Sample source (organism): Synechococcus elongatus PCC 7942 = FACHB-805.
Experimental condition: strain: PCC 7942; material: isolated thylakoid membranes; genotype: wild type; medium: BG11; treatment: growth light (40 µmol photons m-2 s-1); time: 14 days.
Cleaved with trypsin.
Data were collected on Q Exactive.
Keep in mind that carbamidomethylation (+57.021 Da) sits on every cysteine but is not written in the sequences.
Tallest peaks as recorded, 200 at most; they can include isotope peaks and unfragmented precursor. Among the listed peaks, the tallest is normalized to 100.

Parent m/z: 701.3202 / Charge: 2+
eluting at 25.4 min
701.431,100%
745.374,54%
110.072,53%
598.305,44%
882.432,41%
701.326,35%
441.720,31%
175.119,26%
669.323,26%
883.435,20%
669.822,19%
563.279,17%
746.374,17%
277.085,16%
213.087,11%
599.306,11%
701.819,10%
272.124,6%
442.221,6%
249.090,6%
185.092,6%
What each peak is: y(1) 175.119; y(5) 598.305; y(6) 745.374; y(7) 882.432; y(7)^2 441.720; y(10)^2 563.279; b(2) 277.085; b(2)-CH4SO 213.087; a(2) 249.090; precursor-CH4SO^2 669.323; immonium H 110.072; y(7)^2 isotope 442.221; y(5) isotope 599.306; precursor-CH4SO^2 isotope 669.822; y(6) isotope 746.374; y(7) isotope 883.435
Hits:
1. M[Oxidation]ESGVHFGHQTR | 0.90
Mods: oxidation on M1; Chemical formula: C58H88N20O19S; Precursor mass error: +0.2 ppm; Cleavages seen: 5 of 11; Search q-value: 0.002; Precursor neutral mass: 1400.626 Da; Peptide ends: one end was not made by the enzyme; Residues the ladder does not order: M1-E2, S3-V5, G8-T11